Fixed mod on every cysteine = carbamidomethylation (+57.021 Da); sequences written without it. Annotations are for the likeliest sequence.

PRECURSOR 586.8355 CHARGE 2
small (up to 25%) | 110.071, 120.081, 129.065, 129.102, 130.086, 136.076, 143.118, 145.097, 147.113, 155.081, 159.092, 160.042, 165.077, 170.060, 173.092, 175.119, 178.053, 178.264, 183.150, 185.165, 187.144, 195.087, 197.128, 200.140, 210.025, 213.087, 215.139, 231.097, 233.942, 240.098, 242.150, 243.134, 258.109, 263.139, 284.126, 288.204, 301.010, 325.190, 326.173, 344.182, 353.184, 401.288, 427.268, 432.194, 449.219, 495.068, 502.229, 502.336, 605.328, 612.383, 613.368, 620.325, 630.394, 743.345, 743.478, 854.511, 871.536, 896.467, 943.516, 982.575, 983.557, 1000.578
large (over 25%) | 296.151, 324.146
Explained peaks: y1 at 175.12, y2 at 288.20, y3 at 401.29, y4 at 502.34, y5 at 630.39, y6 at 743.48, y7 at 871.54, y8 at 1000.58, b2 at 173.09, y5-H2O at 612.38, y5-NH3 at 613.37, y7-NH3 at 854.51, y7-H2O^2+ at 427.27, y8-H2O at 982.58, y8-NH3 at 983.56, b2-H2O at 155.08, b3-H2O at 284.13, a2 at 145.10
Rank 1: ATEQLQTILR (99%)
Mods: none
Formula: C50H89N15O17
Theoretical neutral mass: 1171.6561 Da
Explained intensity: 28%
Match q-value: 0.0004
Organism: Mus musculus
Order not shown by the fragments: A1-T2

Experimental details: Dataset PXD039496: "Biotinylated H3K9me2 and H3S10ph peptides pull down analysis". Species of origin: Mus musculus. Experimental condition: strain: EGFP-SSC cell line; material: spermatogonial stem cell lysate; treatment: H3S10ph peptide bait; time: 48 h differentiation co-culture; extract: biotin-streptavidin peptide pull-down, on-bead digest. Digested with trypsin. Instrument for these spectra: Orbitrap Fusion Lumos. The software merged each recognised isotope cluster into one peak at charge 1.